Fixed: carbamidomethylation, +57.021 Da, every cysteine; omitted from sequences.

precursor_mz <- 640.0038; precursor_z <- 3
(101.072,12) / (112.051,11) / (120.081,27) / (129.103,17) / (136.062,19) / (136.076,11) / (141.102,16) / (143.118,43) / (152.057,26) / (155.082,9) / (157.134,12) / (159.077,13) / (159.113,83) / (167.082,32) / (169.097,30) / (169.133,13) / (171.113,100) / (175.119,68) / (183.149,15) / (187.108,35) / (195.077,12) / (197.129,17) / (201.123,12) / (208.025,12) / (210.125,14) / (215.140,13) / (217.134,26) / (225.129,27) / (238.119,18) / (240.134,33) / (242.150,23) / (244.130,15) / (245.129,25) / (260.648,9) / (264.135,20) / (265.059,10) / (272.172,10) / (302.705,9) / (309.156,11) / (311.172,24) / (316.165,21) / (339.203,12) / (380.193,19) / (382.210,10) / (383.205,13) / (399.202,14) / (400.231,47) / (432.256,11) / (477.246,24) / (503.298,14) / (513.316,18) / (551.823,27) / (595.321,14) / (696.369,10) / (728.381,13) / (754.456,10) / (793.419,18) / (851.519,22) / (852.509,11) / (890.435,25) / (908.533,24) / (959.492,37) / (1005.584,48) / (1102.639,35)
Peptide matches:
- VAAPAAAS(ph)PPPGPLQLPQR, probability 99%
Molecular formula: C83H137N24O26P; Theoretical neutral mass: 1916.9873 Da; Error: +1.2 ppm; Share of listed intensity explained: 40%; Bond coverage: 11 of 18; Source protein: DUF3835 domain-containing protein (NCU02589, Q7SG31); Location: 513-531; Species: Neurospora crassa; Precursor neutral mass: 1916.990 Da; Order not fixed by the main ion series: V1-A2, A5-P9, L14-Q15, P17-Q18
Peak labels:
(101.072,12) (Q immonium) / (112.051,11) (?) / (120.081,27) (?) / (129.103,17) (?) / (136.062,19) (?) / (136.076,11) (?) / (141.102,16) (?) / (143.118,43) (a2) / (152.057,26) (?) / (155.082,9) (?) / (157.134,12) (?) / (159.077,13) (?) / (159.113,83) (?) / (167.082,32) (?) / (169.097,30) (?) / (169.133,13) (?) / (171.113,100) (b2) / (175.119,68) (y1) / (183.149,15) (?) / (187.108,35) (?) / (195.077,12) (?) / (197.129,17) (?) / (201.123,12) (?) / (208.025,12) (?) / (210.125,14) (?) / (215.140,13) (?) / (217.134,26) (?) / (225.129,27) (?) / (238.119,18) (?) / (240.134,33) (int(AAP)) / (242.150,23) (b3) / (244.130,15) (?) / (245.129,25) (?) / (260.648,9) (?) / (264.135,20) (?) / (265.059,10) (?) / (272.172,10) (?) / (302.705,9) (?) / (309.156,11) (?) / (311.172,24) (int(AAPA)) / (316.165,21) (?) / (339.203,12) (b4) / (380.193,19) (?) / (382.210,10) (?) / (383.205,13) (y3-17) / (399.202,14) (?) / (400.231,47) (y3) / (432.256,11) (?) / (477.246,24) (?) / (503.298,14) (y9^2) / (513.316,18) (y4) / (551.823,27) (y10^2) / (595.321,14) (?) / (696.369,10) (?) / (728.381,13) (?) / (754.456,10) (y6) / (793.419,18) (?) / (851.519,22) (y7) / (852.509,11) (?) / (890.435,25) (?) / (908.533,24) (y8) / (959.492,37) (?) / (1005.584,48) (y9) / (1102.639,35) (y10)

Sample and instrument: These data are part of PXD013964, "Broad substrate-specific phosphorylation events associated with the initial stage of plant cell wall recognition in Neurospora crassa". Biological source: Neurospora crassa. Recorded for this sample: strain: FGSC 2489; genotype: wild type; medium: Vogel's salts, pre-grown on 2% sucrose; treatment: D-xylose; dose: 2 mM; time: 2 minute; extract: IMAC phosphopeptide enrichment. Enzyme used for proteolysis: trypsin. The mass spectrometer used for acquisition was Q Exactive.